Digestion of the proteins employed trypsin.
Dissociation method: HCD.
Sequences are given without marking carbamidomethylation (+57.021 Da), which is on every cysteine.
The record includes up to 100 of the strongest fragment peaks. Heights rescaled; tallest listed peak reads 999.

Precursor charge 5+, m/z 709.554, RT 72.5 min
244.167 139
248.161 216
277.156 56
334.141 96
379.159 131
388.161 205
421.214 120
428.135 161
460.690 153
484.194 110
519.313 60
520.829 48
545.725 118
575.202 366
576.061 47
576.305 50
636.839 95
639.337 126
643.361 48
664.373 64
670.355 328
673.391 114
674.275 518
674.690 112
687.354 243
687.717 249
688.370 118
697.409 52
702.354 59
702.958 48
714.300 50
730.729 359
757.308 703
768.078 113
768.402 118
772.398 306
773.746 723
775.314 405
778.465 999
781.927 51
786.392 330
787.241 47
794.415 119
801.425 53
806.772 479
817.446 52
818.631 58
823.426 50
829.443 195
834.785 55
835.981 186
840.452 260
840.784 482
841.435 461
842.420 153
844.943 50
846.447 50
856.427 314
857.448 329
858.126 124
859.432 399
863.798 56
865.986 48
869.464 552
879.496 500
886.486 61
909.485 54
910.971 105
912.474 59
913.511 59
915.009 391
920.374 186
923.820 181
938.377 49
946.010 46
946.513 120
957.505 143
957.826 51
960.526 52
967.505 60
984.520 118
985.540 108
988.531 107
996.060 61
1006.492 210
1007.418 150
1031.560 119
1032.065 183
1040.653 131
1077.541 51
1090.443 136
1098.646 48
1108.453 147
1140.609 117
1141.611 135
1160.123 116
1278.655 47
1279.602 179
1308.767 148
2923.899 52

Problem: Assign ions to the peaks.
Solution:
y2	244.167
b6-H2O++	379.159
b6++	388.161
b3	428.135
b7-H2O++	460.690
b4	575.202
y11++	639.337
y6	670.355
b5	674.275
y19+++	687.717
y20+++	730.729
b6-H2O	757.308
y21+++	773.746
b6	775.314
y14++	781.927
y22+++	806.772
y23+++	840.452
y23+++ isotope	840.784
y7	856.427
y24+++	869.464
b7-H2O	920.374
y25+++	923.820
b7	938.377
y17++	946.010
y26+++	957.505
y8-NH3	967.505
y8	984.520
b8-H2O	1007.418
b9-H2O	1108.453
y10	1140.609
y10 isotope	1141.611
y21++	1160.123

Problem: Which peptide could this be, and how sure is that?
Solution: [Carbamyl]-SHCFVTYSTVEEAVATRTALHGVKWPQSNPK 99%

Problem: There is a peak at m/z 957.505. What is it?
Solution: The ion observed at m/z 957.505 is y26+++. It represents the last 26 residues (TYSTVEEAVATRTALHGVKWPQSNPK), charge 3+.